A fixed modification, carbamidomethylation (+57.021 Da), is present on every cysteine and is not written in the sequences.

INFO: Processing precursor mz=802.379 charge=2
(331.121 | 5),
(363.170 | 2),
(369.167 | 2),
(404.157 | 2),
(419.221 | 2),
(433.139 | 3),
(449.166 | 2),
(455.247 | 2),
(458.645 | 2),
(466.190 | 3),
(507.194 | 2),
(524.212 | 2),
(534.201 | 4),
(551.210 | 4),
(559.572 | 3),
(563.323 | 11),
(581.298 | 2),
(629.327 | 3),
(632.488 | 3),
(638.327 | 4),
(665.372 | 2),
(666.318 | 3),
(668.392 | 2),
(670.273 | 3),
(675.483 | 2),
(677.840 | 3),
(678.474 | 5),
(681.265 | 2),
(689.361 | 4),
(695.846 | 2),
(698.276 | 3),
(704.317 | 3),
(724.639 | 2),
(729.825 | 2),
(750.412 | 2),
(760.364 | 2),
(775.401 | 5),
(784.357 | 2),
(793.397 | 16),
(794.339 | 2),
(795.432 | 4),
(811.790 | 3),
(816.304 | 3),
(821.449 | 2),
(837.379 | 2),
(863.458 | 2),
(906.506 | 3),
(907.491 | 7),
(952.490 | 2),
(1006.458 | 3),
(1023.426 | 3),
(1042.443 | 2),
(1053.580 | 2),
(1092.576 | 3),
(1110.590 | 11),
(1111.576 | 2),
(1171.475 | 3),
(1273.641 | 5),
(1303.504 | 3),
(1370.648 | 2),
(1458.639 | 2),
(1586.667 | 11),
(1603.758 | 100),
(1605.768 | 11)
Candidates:
* TNDYGFLETPYRK (90%)
Modified residues: none
Calculated monoisotopic mass: 1602.7678 Da
Intensity explained: 24%
Measured neutral mass: 1602.743 Da
Assignments: 793.397 [precursor-H2O++], 1110.590 [y9], 563.323 [y4], 1273.641 [y10], 775.401 [y6-H2O], 331.121 [b3], 551.210 [b5], 1023.426 [b9-H2O], 698.276 [b6], 906.506 [y7], 1092.576 [y9-H2O], 681.265 [b6-NH3], 1370.648 [y11-H2O], 1053.580 [y8], 794.339 [b7-NH3]

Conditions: Proteolysis was carried out with trypsin. The data come from timsTOF Pro.